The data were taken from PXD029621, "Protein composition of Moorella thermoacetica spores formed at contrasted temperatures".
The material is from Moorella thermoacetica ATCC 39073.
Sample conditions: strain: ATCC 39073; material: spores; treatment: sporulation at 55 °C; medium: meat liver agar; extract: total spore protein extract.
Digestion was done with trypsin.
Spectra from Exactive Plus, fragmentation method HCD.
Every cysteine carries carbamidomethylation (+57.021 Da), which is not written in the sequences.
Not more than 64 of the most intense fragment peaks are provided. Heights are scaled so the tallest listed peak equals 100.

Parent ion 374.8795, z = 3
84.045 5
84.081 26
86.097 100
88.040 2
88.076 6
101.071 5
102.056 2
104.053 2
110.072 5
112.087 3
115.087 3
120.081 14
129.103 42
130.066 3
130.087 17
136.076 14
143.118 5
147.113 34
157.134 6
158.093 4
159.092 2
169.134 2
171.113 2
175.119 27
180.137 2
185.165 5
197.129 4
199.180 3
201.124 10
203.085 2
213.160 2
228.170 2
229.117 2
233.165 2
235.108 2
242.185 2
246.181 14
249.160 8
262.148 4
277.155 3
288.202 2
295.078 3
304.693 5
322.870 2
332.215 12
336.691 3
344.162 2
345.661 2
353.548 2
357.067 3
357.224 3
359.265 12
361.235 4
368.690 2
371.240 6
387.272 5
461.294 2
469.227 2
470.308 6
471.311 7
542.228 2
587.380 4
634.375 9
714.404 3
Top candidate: M[+15.9949]M[+15.9949]IKDILVK
Match probability: 0.99
Modifications: oxidation on M1 and oxidation on M2 | Chemical formula: C49H91N11O14S2 | Calculated mass: 1121.6188 Da | Precursor error: -1.9 ppm | Matched intensity: 53% | Observed mass: 1121.617 Da
Annotation: 84.081 = K-17 immonium | 86.097 = L/I immonium | 88.040 = D immonium | 104.053 = M immonium | 129.103 = y1-18 | 130.087 = y1-17 | 147.113 = y1 | 180.137 = y3^2 | 228.170 = y2-18 | 246.181 = y2 | 295.078 = b2 | 344.162 = b3-64 | 353.548 = prec-64^3 | 359.265 = y3 | 587.380 = y5